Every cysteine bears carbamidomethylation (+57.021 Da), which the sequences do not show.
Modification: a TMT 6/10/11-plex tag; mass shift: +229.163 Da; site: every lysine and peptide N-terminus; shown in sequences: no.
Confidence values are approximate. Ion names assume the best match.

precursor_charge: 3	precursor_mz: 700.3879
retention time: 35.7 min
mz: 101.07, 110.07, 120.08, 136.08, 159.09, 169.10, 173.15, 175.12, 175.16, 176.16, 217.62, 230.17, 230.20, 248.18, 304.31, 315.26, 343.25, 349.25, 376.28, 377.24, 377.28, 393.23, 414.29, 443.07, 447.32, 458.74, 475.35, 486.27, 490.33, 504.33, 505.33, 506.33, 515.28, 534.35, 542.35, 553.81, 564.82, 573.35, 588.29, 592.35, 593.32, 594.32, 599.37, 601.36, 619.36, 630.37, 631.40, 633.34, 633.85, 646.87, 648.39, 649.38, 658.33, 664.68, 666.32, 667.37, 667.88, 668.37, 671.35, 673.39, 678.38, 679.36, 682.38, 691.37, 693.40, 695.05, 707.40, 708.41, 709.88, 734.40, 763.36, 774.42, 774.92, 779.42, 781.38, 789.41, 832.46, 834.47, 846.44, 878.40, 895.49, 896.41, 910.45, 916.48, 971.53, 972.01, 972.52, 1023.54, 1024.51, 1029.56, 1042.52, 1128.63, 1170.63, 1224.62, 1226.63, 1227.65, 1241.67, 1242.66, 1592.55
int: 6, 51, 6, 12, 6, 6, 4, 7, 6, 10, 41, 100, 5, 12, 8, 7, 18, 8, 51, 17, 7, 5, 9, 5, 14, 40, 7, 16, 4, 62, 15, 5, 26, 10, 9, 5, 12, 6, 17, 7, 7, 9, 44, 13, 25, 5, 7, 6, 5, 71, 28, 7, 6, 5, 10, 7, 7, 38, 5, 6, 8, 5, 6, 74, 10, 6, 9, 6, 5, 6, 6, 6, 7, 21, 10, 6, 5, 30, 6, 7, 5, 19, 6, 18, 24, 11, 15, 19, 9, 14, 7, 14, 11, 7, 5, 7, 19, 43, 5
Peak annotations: 376.28 -> y1 +K | 447.32 -> y2 +A | 534.35 -> y3 +S | 648.39 -> y4 +N | 834.47 -> y5 +W | 971.53 -> y6 +H | 486.27 -> y6^2 | 592.35 -> y8^2 +LV | 393.23 -> b1 +Y | 666.32 -> b4 +SGE | 779.42 -> b5 +L | 916.48 -> b6 +H | 458.74 -> b6^2 | 1029.56 -> b7 +L | 515.28 -> b7^2 | 1128.63 -> b8 +V | 564.82 -> b8^2 | 633.34 -> b9^2 +H | 630.37 -> y4-H2O | 708.41 -> y10-H2O^2 | 110.07 -> imm H | 136.08 -> imm Y | 159.09 -> imm W | 230.17 -> whole tag
Candidates:
1. YSGELHLVHWNSAK - very high
Calculated monoisotopic mass: 2098.1366 Da; Precursor error: +2.5 ppm; Share of listed intensity explained: 36%; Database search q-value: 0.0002; Protein's organism: Rattus norvegicus; Residues whose order the peaks leave open: S2-E4

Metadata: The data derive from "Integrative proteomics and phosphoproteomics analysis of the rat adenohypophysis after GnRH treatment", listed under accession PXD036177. Species of origin: Rattus norvegicus. Sample conditions: material: adenohypophysis; multiplexed conditions: negative control and GnRH (gonadorelin) treated. Digestion of the proteins employed trypsin. Mass spectrometer: Q Exactive HF. Fragmentation method: HCD.